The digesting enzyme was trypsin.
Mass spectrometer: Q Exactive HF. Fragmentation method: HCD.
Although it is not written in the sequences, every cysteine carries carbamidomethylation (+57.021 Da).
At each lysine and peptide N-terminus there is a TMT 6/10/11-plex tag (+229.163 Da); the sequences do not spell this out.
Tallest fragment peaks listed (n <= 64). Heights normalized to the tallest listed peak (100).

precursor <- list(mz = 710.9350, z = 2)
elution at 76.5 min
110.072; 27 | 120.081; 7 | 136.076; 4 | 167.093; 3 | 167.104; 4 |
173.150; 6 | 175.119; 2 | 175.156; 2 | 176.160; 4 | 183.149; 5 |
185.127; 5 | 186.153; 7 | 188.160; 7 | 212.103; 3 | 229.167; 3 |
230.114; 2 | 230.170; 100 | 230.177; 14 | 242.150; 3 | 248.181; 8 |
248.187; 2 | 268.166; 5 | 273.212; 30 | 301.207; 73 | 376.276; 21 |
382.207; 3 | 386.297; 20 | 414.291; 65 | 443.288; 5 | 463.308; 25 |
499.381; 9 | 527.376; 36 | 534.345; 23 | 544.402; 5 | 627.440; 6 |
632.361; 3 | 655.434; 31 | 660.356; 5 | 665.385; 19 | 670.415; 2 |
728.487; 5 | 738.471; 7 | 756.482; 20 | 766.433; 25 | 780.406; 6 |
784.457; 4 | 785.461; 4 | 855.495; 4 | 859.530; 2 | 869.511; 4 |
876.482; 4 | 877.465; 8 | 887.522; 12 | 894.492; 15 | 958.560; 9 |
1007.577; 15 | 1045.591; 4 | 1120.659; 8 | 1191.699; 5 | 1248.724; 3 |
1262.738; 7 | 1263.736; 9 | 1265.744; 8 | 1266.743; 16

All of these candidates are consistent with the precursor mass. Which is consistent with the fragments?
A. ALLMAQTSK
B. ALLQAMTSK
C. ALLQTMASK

The peptide is ALLQTMASK (C).

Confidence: 99%
Peaks accounted for:
230.170	intact tag
301.207	b1
414.291	b2
527.376	b3
655.434	b4
273.212	a1
766.433	y5
463.308	y2
534.345	y3
376.276	y1
756.482	b5
386.297	a2
665.385	y4
1007.577	y7
894.492	y6
887.522	b6
499.381	a3
958.560	b7
877.465	y6-NH3
1120.659	y8
738.471	b5-H2O
627.440	a4
728.487	a5
869.511	b6-H2O
1045.591	b8
876.482	y6-H2O
212.103	internal-QT-H2O
242.150	internal-LQ
859.530	a6
230.114	internal-QT